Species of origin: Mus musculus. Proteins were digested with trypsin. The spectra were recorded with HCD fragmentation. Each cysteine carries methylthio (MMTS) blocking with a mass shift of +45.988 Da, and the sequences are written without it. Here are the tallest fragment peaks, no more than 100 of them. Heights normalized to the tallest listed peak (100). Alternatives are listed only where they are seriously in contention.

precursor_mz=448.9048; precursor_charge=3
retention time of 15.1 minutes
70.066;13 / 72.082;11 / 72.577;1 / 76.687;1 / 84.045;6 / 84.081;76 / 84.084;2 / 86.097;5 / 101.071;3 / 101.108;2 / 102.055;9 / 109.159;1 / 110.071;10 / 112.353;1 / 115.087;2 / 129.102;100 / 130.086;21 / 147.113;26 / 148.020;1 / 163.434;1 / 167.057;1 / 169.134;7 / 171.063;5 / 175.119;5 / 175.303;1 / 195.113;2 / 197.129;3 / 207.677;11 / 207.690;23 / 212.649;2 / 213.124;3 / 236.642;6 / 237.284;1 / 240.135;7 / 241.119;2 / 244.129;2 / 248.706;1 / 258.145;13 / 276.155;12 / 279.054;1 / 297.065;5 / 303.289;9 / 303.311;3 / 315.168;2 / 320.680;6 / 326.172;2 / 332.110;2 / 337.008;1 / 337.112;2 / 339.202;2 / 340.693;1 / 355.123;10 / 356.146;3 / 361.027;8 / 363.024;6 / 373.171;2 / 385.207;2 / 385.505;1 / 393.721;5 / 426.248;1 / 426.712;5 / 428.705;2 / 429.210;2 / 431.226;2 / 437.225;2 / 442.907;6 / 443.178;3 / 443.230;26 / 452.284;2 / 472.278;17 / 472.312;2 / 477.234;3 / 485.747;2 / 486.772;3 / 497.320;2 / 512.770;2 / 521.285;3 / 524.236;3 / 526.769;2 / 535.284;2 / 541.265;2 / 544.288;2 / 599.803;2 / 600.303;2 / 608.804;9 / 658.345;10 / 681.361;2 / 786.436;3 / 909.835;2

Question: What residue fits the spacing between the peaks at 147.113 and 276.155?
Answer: Gap: 129.042 | Match: glutamate (E) | Residue mass: 129.043

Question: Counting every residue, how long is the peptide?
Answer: Its length is 12 residues.

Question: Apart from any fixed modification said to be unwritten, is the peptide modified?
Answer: No, there is none to report.

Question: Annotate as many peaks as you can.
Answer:
147.113 → y1
276.155 → y2
472.278 → y4
236.642 → y4++
658.345 → y6
786.436 → y7
393.721 → y7++
486.772 → y9++
544.288 → y10++
608.804 → y11++
258.145 → b2
373.171 → b3
437.225 → b8++
485.747 → b9++
535.284 → b10++
599.803 → b11++
129.102 → y1-H2O
130.086 → y1-NH3
385.207 → y7-NH3++
240.135 → b2-H2O
241.119 → b2-NH3
356.146 → b3-NH3
443.178 → b4-NH3
541.265 → b5-H2O
428.705 → b8-NH3++
477.234 → b9-NH3++
526.769 → b10-NH3++
101.108 → a1
442.907 → prec-H2O+++
443.230 → prec-NH3+++
315.168 → KGE internal
326.172 → EPV internal
332.110 → EDS internal
70.066 → Imm-P
72.082 → Imm-V
84.045 → Imm-E-H2O
84.081 → Imm-K-NH3
102.055 → Imm-E
429.210 → b8-NH3++ M+1
600.303 → b11++ M+1

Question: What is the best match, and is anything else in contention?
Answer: KEDSVKGEPVEK
How sure: confident
Lower-ranked matches: none found

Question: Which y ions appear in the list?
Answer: y1, y2, y4, y6, y7, y9, y10 and y11.

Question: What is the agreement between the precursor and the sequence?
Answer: The computed m/z is 448.9050; the error is therefore -0.5 ppm.

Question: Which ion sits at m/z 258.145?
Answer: Assignment for m/z 258.145: b2, i.e. the first 2 residues (KE), charge 1+.

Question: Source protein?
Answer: SAFB-like transcription modulator (Sltm, Q8CH25), residues 308 to 319.